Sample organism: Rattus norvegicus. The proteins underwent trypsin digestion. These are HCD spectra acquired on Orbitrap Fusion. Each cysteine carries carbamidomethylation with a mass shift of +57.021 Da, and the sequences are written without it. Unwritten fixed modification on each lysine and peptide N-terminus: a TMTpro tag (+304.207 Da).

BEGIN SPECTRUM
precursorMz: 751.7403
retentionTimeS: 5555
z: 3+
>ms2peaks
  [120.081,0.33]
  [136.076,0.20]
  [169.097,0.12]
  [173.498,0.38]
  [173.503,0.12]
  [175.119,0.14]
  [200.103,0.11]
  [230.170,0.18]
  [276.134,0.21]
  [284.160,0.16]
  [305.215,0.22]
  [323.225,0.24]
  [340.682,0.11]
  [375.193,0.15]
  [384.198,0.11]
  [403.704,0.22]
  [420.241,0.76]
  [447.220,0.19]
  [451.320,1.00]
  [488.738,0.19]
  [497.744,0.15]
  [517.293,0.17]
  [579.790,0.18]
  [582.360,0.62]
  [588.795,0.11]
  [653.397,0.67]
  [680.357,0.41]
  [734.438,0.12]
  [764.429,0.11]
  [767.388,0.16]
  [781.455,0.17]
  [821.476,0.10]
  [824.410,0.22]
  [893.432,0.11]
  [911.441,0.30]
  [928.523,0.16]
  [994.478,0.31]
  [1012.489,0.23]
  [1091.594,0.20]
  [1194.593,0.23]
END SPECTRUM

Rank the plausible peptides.
DPYSGSTISLFQAMK
Assignment confidence: almost certain

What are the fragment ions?
451.32 -> y1; 582.36 -> y2; 653.40 -> y3; 781.46 -> y4; 928.52 -> y5; 420.24 -> b1; 517.29 -> b2; 680.36 -> b3; 767.39 -> b4; 824.41 -> b5; 911.44 -> b6; 1012.49 -> b7; 764.43 -> y4-NH3; 893.43 -> b6-H2O; 994.48 -> b7-H2O; 1194.59 -> b9-H2O; 200.10 -> QA internal; 276.13 -> FQ internal; 120.08 -> imm(F); 136.08 -> imm(Y); 305.22 -> intact tag

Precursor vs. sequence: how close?
Error in ppm: -0.8 (calculated m/z 751.7409).